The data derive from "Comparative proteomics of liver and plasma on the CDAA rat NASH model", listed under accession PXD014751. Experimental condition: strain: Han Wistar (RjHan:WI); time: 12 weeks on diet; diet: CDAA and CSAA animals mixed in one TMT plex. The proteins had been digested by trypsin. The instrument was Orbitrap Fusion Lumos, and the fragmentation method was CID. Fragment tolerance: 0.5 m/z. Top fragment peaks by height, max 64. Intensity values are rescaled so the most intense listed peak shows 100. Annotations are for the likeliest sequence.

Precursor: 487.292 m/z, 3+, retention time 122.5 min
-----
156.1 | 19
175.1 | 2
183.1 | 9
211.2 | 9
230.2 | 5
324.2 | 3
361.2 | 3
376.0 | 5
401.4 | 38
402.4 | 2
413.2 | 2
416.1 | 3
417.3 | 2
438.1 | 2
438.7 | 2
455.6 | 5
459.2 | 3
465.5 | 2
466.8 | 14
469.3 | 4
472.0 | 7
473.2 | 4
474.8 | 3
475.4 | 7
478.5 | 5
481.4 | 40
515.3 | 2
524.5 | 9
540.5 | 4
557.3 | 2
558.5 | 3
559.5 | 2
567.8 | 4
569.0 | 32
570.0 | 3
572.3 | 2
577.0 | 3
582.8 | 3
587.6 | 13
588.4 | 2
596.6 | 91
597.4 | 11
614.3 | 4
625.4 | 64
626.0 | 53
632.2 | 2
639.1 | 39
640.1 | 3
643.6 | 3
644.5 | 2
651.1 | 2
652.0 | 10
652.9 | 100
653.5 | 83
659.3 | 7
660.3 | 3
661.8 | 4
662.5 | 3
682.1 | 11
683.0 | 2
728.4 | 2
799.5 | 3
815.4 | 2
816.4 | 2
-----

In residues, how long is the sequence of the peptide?
It has 9 residues.

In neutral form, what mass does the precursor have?
1458.854 Da, obtained as 3 × (m/z − 1.00728).

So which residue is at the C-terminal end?
Histidine, written H.

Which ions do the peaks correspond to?
y1 (156.1) | b3++ (401.4) | y4 (413.2) | b4++ (474.8) | precursor-H2O+++ (481.4) | b5++ (524.5) | b6++ (567.8) | b1 or b7-H2O++ (587.6) | b7++ (596.6) | b8++ (652.9) | y6 (659.3) | y6 M+1 (660.3)

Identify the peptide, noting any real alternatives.
(tmt)-K(tmt)VDFVSGLH (0.98)

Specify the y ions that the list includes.
y1, y4 and y6.

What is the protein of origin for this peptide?
Homogentisate 1,2-dioxygenase (Hgd, A6IR88), residues 109 to 117; number of other genes with the same peptide: 1.

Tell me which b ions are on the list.
b3, b4, b5, b6, b7 and b8.